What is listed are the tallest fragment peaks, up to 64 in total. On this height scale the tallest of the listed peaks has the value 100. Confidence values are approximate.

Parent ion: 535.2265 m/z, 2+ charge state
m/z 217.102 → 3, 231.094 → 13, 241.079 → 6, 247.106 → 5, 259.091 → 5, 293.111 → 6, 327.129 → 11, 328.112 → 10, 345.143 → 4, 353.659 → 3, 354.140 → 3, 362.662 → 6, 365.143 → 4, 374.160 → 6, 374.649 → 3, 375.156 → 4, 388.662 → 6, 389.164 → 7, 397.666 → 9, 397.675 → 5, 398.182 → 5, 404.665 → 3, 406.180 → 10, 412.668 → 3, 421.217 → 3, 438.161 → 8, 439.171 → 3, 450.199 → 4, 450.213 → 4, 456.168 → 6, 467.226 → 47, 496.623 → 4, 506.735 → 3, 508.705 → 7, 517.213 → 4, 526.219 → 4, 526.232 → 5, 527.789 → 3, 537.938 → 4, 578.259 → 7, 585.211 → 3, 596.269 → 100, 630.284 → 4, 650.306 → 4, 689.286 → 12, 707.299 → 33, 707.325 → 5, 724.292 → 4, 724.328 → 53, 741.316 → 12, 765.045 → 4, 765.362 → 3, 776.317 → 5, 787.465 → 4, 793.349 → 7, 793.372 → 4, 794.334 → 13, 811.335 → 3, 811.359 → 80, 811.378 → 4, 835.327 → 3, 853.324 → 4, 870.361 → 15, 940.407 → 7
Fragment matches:
ion	m/z
y3 +REY	467.226
y4 +E	596.269
y5 +Q	724.328
y5^2	362.662
y6 +S	811.359
y6^2	406.180
y7 +E	940.407
b2 +EE	259.091
y2-18	293.111
y3-17	450.199
y4-18	578.259
y5-17	707.299
y5-18^2	353.659
y6-18	793.349
y6-17	794.334
y6-17^2	397.666
b2-18	241.079
b3-18	328.112
b4-18	456.168
b5-18	585.211
b6-18	741.316
b7-18	870.361
a2	231.094
p-18^2	526.219
internal ESQ-18	327.129
internal ESQ	345.143
Top candidate: EESQEREY
Estimated probability: 99%
Share of listed intensity explained: 74%; Organism: Mus musculus; Order not fixed by the main ion series: R6-Y8

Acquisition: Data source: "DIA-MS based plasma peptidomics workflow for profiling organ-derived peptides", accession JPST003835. Sample: Mus musculus. Experimental condition: material: cerebellum; extract: endogenous peptide extract. Enzyme field: none; sample not digested. The instrument was timsTOF HT.